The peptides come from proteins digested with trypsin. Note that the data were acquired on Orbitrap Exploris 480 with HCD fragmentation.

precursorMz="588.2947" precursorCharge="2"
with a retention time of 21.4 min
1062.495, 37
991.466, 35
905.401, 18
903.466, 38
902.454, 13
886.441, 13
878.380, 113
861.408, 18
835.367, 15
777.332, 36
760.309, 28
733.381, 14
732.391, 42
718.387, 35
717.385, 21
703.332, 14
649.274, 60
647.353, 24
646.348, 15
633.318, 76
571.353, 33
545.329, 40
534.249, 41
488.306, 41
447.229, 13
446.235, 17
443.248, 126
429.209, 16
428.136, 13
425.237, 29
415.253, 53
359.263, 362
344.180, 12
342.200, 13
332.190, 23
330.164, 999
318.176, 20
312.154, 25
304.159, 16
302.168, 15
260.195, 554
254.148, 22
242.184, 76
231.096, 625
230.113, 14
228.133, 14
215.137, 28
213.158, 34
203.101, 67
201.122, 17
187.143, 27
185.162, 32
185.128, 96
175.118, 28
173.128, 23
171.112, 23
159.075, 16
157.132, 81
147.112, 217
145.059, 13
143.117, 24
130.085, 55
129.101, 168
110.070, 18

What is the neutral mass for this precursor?
The calculation (m/z − 1.00728) × 2 returns 1174.575 Da.

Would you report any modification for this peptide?
The answer is no.

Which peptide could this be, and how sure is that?
LAITQDSDNAK
Chance of being right: 0.99

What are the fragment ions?
y1-H2O 129.101
y1-NH3 130.085
y1 147.112
a2 157.132
b2 185.128
y2-NH3 201.122
y3 332.190
y4-H2O 429.209
y5 534.249
y6 649.274
y7-NH3 760.309
y7 777.332
y8 878.380
y9 991.466
y10 1062.495
Probably mixed in: ASLGQASIQNGK/2 at m/z 587.31, with b2 159.075, y3 318.176, y4 446.235, y6 646.348, y7 717.385